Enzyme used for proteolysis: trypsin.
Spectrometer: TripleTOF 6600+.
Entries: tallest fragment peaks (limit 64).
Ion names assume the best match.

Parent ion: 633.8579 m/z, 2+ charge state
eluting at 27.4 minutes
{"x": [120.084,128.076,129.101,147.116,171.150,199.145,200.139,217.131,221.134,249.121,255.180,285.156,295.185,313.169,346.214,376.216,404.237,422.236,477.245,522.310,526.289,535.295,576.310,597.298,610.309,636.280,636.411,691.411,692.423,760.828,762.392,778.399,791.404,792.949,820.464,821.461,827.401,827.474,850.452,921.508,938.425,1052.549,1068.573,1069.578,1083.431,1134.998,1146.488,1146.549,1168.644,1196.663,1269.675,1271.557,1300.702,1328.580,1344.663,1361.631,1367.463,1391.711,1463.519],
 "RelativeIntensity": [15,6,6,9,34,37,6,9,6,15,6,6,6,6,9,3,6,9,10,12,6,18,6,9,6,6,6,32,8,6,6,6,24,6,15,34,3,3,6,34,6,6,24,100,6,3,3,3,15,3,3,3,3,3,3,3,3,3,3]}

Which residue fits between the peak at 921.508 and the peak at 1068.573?
A gap of 147.065 fits phenylalanine (F), residue mass 147.068.

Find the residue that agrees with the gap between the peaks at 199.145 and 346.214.
Peak-to-peak difference 147.069; matches phenylalanine (F), residue mass 147.068.

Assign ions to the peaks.
422.236 [y3], 691.411 [y6], 820.464 [y7], 921.508 [y8], 1068.573 [y9], 199.145 [b2], 346.214 [b3], 576.310 [b5], 827.474 [b8-H2O], 171.150 [a2], 120.084 [immonium F]

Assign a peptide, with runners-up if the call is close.
VVFTEGLVQFK [99%]

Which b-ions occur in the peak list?
b2, b3 and b5.

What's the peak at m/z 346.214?
The signal at m/z 346.214 corresponds to b3, namely the first 3 residues (VVF), charge 1+.